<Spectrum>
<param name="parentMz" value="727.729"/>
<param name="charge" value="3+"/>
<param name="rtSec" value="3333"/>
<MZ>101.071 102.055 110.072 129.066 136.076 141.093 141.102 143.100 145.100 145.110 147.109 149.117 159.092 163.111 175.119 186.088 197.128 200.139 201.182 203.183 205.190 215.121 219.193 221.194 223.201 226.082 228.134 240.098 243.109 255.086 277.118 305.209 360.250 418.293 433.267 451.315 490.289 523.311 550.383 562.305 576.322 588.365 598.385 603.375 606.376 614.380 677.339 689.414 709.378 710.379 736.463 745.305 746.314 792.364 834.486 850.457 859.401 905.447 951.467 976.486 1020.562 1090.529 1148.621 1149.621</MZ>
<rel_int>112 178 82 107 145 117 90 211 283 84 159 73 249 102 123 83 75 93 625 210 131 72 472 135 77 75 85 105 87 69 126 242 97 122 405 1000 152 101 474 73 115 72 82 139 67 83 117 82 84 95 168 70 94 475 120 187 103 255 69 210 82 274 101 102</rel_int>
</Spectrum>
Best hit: [+304.2054]-QEDDLANINQWVK[+304.2054]
Reliability: 99%
Other possibilities: nothing close
Monoisotopic mass: 2180.1687 Da
Share of listed intensity explained: 40%
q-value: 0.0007
Source protein: Alpha-2-antiplasmin (SERPINF2, P08697)
Protein positions: 197-209
Measured neutral mass: 2180.165 Da
Order not shown by the fragments: I8-Q10
What each peak is: 101.071 is imm. Q, 102.055 is imm. E, 159.092 is imm. W, 305.209 is cleaved tag, 433.267 is b1, 451.315 is y1, 550.383 is y2, 562.305 is b2, 677.339 is b3, 736.463 is y3, 792.364 is b4, 905.447 is b5, 976.486 is b6, 1090.529 is b7

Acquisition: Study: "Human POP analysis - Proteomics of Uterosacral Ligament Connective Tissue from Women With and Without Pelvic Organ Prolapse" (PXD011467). Sample source (organism): Homo sapiens. The sample: material: uterosacral ligament connective tissue. Enzyme: trypsin. Note that the instrument was Q Exactive.